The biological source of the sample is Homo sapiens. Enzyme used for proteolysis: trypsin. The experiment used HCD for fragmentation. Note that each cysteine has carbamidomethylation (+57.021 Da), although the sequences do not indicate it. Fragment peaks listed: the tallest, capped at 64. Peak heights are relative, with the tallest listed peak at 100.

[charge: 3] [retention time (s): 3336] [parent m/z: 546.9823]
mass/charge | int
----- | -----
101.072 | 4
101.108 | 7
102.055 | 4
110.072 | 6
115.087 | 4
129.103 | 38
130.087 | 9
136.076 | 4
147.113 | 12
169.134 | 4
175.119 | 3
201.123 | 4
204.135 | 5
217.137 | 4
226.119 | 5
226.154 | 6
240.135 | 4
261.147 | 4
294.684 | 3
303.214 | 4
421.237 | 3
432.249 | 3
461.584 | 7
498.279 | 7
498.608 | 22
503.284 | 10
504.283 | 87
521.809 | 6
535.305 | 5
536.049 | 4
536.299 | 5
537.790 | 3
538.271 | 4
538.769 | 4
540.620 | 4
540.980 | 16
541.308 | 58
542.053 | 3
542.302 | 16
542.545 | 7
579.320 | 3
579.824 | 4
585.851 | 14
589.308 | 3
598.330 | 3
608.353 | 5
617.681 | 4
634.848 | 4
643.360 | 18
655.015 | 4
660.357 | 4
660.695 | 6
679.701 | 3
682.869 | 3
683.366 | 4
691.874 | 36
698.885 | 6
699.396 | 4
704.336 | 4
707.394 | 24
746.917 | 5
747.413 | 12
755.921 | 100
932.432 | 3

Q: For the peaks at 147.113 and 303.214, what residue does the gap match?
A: The interval measures 156.101 and matches arginine (R), residue mass 156.101.

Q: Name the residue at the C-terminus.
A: Lysine, written K.

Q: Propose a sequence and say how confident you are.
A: KPQDQLVIERERK, 99%

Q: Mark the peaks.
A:
Q immonium 101.072
a1 101.108
E immonium 102.055
y1-H2O 129.103
y1-NH3 130.087
y1 147.113
b4-H2O 2+ 226.119
b2 226.154
y4 2+ 294.684
y2 303.214
y3 432.249
y12 3+ 504.283
precursor-H2O 3+ 540.980
precursor-NH3 3+ 541.308
y9 2+ 585.851
y10-NH3 2+ 634.848
y10 2+ 643.360
b11-NH3 2+ 660.357
y11-NH3 2+ 698.885
y5-H2O 699.396
y11 2+ 707.394
b12 2+ 746.917
y12-NH3 2+ 747.413
y12 2+ 755.921